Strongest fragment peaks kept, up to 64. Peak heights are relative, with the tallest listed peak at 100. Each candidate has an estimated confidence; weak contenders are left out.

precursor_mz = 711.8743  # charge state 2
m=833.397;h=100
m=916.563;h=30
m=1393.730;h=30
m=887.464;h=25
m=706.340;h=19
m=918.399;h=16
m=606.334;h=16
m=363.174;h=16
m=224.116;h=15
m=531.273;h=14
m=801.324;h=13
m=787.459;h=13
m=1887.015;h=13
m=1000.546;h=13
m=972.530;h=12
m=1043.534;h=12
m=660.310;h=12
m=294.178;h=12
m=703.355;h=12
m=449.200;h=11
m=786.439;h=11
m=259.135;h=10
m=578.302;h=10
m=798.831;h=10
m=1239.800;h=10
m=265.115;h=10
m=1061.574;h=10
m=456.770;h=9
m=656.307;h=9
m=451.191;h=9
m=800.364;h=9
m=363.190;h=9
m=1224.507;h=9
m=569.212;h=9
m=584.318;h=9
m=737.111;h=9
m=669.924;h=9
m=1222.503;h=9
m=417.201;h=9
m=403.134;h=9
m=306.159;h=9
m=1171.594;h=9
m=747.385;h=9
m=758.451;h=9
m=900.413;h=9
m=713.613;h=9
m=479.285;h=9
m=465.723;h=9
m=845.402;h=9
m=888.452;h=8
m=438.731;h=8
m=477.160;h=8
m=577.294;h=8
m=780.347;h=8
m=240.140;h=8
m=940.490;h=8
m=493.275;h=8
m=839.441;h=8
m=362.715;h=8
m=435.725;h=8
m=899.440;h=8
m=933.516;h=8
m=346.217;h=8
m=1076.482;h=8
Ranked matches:
  DVFSKPVNIFWA: moderate, 80%
  anything else: very low, 20%
Marked peaks: 887.46 is b8, 1000.55 is b9, 703.36 is prec-NH3 2+, 449.20 is b4, 1061.57 is y9, 577.29 is b5, 435.73 is b8-NH3 2+

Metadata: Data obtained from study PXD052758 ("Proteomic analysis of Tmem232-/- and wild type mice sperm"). The biological material was derived from Mus musculus. Conditions of this sample: material: sperm from caudal epididymis; time: 8 weeks old; multiplexed genotypes: Tmem232 knockout and wild type. Proteolysis was carried out with trypsin. The experiment used timsTOF Pro as its mass spectrometer. Fragments with a clear isotope pattern were recalculated as singly charged ions.